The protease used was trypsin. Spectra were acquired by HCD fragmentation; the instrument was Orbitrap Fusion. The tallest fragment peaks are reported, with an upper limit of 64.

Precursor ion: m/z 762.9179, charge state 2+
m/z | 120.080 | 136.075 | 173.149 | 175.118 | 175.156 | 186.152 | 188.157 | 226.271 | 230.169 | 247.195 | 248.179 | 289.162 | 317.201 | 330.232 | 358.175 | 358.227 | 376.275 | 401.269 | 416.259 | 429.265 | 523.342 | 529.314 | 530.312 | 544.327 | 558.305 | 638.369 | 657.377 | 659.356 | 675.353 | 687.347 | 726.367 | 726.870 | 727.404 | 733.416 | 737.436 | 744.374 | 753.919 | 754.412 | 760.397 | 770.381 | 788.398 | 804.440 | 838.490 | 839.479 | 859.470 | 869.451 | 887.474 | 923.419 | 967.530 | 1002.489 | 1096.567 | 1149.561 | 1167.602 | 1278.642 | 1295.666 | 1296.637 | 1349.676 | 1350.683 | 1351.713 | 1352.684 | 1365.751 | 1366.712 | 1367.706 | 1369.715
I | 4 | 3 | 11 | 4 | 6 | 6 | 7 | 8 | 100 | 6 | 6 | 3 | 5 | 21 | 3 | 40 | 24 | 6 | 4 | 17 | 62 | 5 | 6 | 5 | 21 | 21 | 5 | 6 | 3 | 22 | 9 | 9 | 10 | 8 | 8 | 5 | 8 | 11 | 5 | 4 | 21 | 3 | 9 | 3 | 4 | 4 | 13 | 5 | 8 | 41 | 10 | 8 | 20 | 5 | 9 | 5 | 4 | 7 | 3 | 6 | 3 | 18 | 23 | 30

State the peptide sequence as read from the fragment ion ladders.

The neutral mass is 1523.821 Da for the 2+ precursor at m/z 762.9179.

The y-ion series, read from the C-terminus, with a start of 19.018 (water plus a proton):
y1 376.275: +357.257 = K(+229.16)
y2 523.342: +147.067 = F
y3 638.369: +115.027 = D
y4 737.436: +99.067 = V
y5 838.490: +101.054 = T
y6 967.530: +129.040 = E
y7 1096.567: +129.037 = E
y8 1167.602: +71.035 = A
Last y -> MH+ (whole peptide): 357.23 = Q with the terminal +229.16

b ladder as read from the N-terminus, with a proton (1.007) as the base:
b1 358.227: +357.220 = Q with the terminal +229.16
b2 429.265: +71.038 = A
b3 558.305: +129.040 = E
b4 687.347: +129.042 = E
b5 788.398: +101.051 = T
b6 887.474: +99.076 = V
b7 1002.489: +115.015 = D
b8 1149.561: +147.072 = F
Gap from the last b ion to MH+ - H2O: 357.26 = K(+229.16)

The matched peptide reads (+229.16)-QAEETVDFK(+229.16) and has a calculated mass of 1523.824 Da.

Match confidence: 99%
Interpreted peaks:
ion	m/z
immonium F	120.080
cleaved tag	230.169
a1+	330.232
b1+	358.227
y1+	376.275
a2+	401.269
b2+	429.265
y2+	523.342
a3+	530.312
b3+	558.305
y3+	638.369
a4+	659.356
b4+	687.347
y4+	737.436
parent-H2O++	753.919
parent-NH3++	754.412
a5+	760.397
b5-H2O+	770.381
b5+	788.398
y5+	838.490
a6+	859.470
b6-H2O+	869.451
b6+	887.474
y6+	967.530
b7+	1002.489
y7+	1096.567
b8+	1149.561
y8+	1167.602